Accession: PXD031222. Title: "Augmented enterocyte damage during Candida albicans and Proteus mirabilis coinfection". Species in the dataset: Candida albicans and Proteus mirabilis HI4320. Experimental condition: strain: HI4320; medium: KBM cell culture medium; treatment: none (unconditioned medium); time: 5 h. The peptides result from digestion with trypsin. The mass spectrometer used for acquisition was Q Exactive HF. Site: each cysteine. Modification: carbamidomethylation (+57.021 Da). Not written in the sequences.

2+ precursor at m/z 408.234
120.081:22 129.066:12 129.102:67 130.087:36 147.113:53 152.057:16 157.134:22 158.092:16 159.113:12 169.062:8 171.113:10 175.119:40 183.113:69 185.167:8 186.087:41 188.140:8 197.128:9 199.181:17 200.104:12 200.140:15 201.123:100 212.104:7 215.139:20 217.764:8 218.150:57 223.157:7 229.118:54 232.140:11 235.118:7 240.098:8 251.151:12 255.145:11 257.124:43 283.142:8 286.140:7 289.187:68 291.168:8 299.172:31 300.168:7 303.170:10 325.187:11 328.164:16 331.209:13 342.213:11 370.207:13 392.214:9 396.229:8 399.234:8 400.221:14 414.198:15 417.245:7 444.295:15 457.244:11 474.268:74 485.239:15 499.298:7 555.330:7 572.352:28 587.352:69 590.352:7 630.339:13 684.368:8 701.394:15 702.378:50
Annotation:
147.113 → y1 +K
218.150 → y2 +A
289.187 → y3 +A
417.245 → y4 +Q
474.268 → y5 +G
587.352 → y6 +L
702.378 → y7 +D
229.118 → b2 +LD
129.102 → y1-H2O
130.087 → y1-NH3
200.140 → y2-H2O
399.234 → y4-H2O
400.221 → y4-NH3
457.244 → y5-NH3
684.368 → y7-H2O
201.123 → a2
158.092 → int GQ-CO
171.113 → int LG
186.087 → int GQ
200.104 → int QA
257.124 → int GQA
286.140 → int DLG
299.172 → int LGQ
328.164 → int GQAA
370.207 → int LGQA
414.198 → int DLGQ
Leading candidate: LDLGQAAK, 99%
Modifications: none
Chemical formula: C35H62N10O12
Share of listed intensity explained: 63%
Cleavages seen: 7 of 7
Protein's organism: Proteus mirabilis
Neutral mass: 814.453 Da
Stretches of unproven order: none
Another precursor seems to contribute: LEQLVGR (2+, m/z 407.74): y1 175.119, y2 232.140, y3 331.209, y4 444.295, y5 572.352, y6 701.394